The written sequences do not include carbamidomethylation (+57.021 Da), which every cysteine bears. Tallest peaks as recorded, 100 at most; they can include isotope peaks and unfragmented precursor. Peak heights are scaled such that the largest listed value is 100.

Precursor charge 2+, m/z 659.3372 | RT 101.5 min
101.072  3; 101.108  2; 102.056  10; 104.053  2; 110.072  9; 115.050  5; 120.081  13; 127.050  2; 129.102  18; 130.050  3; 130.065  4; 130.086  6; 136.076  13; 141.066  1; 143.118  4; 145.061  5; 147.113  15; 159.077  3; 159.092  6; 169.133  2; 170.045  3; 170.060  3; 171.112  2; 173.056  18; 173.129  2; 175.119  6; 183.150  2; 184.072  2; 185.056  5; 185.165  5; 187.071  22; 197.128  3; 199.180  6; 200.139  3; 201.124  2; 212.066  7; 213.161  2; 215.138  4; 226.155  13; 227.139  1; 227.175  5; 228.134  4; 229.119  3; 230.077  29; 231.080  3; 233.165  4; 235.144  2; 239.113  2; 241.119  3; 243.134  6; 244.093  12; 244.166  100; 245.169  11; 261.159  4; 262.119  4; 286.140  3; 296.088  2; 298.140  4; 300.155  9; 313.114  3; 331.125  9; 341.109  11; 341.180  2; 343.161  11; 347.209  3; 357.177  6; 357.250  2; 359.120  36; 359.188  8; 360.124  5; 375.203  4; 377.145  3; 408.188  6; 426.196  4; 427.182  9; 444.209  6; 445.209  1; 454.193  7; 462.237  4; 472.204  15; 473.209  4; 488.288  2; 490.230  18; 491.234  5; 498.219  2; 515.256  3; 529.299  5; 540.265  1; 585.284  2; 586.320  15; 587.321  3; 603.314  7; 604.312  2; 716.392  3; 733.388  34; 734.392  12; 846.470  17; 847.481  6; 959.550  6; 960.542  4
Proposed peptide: DGGELIFGGIDPK (prob. 0.99)
Molecular formula: C59H92N14O20; Calculated monoisotopic mass: 1316.6612 Da; Explained intensity: 77%; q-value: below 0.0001; From protein: Aspartic proteinase (LOC100776327, I1LAZ3); Species: Glycine max; Measured neutral mass: 1316.660 Da
Labelled peaks: imm. K 101.108, imm. E 102.056, internal-GG 115.050, imm. F 120.081, y1-H2O 129.102, y1-NH3 130.086, internal-GI-CO 143.118, a2 145.061, y1 147.113, internal-GE-CO 159.077, internal-GI 171.112, b2 173.056, internal-GE 187.071, internal-LI-CO 199.180, internal-ID-CO 201.124, b3-H2O 212.066, internal-EL-CO 215.138, y2-H2O 226.155, y2-NH3 227.139, internal-LI 227.175, internal-GGI 228.134, internal-ID 229.119, b3 230.077, b3 isotope 231.080, internal-IF-CO 233.165, internal-EL 243.134, internal-GGE 244.093, y2 244.166, y2 isotope 245.169, internal-IF 261.159, internal-FGG 262.119, internal-GID 286.140, internal-GEL 300.155, a4 331.125, b4-H2O 341.109, y3-H2O 341.180, internal-GGID 343.161, internal-GGEL 357.177, b4 359.120, y3 359.188, b4 isotope 360.124, internal-IFGG 375.203, a5 444.209, a5 isotope 445.209, b5-H2O 454.193, b5 472.204, b5 isotope 473.209, y5 529.299, b6 585.284, y6 586.320, y6 isotope 587.321, y7 733.388, y7 isotope 734.392, y8 846.470, y8 isotope 847.481, y9 959.550

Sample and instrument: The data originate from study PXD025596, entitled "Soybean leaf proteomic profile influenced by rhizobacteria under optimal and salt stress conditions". Source species: Glycine max. Conditions of this sample: material: leaf; setting: growth chamber, vermiculite; time: 28 days after planting. Proteolysis: trypsin. Spectra were acquired on Q Exactive HF.